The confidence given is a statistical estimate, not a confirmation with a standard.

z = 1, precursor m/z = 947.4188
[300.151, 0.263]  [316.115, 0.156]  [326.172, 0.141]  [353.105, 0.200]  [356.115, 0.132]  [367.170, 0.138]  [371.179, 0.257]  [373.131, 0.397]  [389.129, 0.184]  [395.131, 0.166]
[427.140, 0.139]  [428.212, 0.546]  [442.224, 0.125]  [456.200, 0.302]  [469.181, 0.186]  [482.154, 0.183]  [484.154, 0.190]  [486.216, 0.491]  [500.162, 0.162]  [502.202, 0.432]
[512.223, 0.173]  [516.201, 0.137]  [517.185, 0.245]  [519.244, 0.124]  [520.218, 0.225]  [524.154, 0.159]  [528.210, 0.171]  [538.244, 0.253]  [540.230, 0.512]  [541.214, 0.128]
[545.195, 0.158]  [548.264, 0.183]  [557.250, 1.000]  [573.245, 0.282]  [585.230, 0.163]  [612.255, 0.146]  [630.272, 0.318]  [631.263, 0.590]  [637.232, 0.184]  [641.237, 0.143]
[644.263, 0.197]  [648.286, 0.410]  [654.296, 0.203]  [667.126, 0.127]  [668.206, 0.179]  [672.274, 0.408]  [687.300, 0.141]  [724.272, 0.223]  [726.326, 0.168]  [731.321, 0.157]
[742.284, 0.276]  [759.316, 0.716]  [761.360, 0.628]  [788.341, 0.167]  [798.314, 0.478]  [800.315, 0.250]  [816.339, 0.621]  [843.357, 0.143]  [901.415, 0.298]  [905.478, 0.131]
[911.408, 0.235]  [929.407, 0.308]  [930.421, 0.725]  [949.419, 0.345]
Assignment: GELQEDSGL
Est. probability: 99%
Mods: none
Monoisotopic mass: 946.4244 Da
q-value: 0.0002
Precursor neutral mass: 946.412 Da
Residues whose order the peaks leave open: G1-E2
Interpreted peaks: 300.151 -> b3, 373.131 -> QED internal, 389.129 -> EDSG internal, 428.212 -> b4, 486.216 -> LQED internal, 502.202 -> y5-H2O, 520.218 -> y5, 540.230 -> b5-NH3, 557.250 -> b5, 630.272 -> y6-H2O, 631.263 -> y6-NH3, 648.286 -> y6, 672.274 -> b6, 731.321 -> a7, 742.284 -> b7-NH3, 759.316 -> b7, 761.360 -> y7, 788.341 -> a8, 798.314 -> b8-H2O, 816.339 -> b8, 929.407 -> precursor-H2O, 930.421 -> precursor-NH3

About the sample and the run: Organism(s): Homo sapiens. Recorded for this sample: material: pleural effusion cells; clinical group: epithelioid malignant pleural mesothelioma; extract: HLA class I peptides (W6/32 immunoprecipitation). No protease digestion was performed before the peptides were measured. Instrument: Bruker Daltonics timsTOF series.